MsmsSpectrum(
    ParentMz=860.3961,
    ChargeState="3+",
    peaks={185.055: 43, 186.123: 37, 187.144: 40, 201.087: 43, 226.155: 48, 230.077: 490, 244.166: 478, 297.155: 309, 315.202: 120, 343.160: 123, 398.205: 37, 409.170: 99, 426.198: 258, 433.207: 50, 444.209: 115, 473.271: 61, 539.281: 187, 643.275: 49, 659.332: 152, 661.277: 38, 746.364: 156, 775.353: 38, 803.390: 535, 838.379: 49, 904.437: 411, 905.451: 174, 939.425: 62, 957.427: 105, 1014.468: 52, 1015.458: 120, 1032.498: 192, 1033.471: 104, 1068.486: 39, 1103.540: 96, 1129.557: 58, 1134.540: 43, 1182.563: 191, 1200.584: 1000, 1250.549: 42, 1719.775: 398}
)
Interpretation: DNLTLW(+31.99)TSSEAEPAQTGSGESAAPK, fairly high
Modified residues: dioxidation on W6
Formula: C107H167N29O45
Theoretical neutral mass: 2578.1671 Da
Precursor error: -0.2 ppm
Share of listed intensity explained: 80%
Backbone bonds with an ion: 15 of 24
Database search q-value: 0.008
From protein: 14-3-3 domain-containing protein (BJF96_g4740, A0A444S428)
Position in protein: 225-249
Measured neutral mass: 2578.166 Da
Order taken from the database: D1-N2, L5-W6, T7-A11, G19-E20, S21-A22, P24-K25
Fragment ions:
1200.584 → y13+
803.390 → y9+
230.077 → b2+
244.166 → y2+
904.437 → y10+
297.155 → int(PAQ)
426.198 → b4-H2O+
1032.498 → y11+
1182.563 → y13-H2O+
539.281 → b5-H2O+
746.364 → y8+
659.332 → y7+
343.160 → b3+
315.202 → y3+
1015.458 → y11-NH3+
444.209 → b4+
1103.540 → y12+
473.271 → y5+
433.207 → int(TLW(+31.99))
226.155 → y2-H2O+
201.087 → int(EA)
1250.549 → b11+
1068.486 → y21++
775.353 → b6+
398.205 → int(PAQT)

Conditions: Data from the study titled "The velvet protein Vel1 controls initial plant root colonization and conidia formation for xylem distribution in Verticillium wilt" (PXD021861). The sample was prepared from Verticillium dahliae JR2. Experimental condition: strain: JR2; material: mycelium; medium: potato dextrose medium; time: 72 h growth; extract: GFP-Trap affinity pull-down. The sample was digested using trypsin. Spectra from Q Exactive HF. These are deconvoluted peaks, so an ion of higher charge, the precursor included, can appear at its 1+ m/z.